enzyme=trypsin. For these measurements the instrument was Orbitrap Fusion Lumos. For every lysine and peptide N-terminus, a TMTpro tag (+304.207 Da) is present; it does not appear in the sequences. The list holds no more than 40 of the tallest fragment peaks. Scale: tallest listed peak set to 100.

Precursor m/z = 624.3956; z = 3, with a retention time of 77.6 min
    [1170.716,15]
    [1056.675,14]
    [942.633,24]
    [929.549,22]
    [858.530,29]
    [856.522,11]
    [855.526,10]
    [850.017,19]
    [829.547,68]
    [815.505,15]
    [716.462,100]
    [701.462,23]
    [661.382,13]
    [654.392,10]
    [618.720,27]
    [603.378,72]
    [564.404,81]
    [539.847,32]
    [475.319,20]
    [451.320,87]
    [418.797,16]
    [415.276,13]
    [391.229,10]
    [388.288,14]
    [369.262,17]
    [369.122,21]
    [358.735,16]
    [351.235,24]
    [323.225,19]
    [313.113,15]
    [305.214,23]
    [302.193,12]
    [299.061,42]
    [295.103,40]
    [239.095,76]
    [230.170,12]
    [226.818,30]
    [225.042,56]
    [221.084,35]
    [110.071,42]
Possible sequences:
  GLQLLINNHLK (confidence 99%)
Modifications: only the fixed ones; Calculated monoisotopic mass: 1870.1649 Da; Error: +0.0 ppm; Matched intensity: 54%; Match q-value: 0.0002
Fragment assignments: 716.462 is b4, 451.320 is y1, 564.404 is y2, 603.378 is b3, 829.547 is b5, 110.071 is imm(H), 618.720 is parent-17^3, 351.235 is y3^2, 942.633 is b6, 701.462 is y3, 305.214 is tag ion, 929.549 is y5, 475.319 is b2, 1170.716 is b8, 815.505 is y4, 1056.675 is b7, 654.392 is b9^2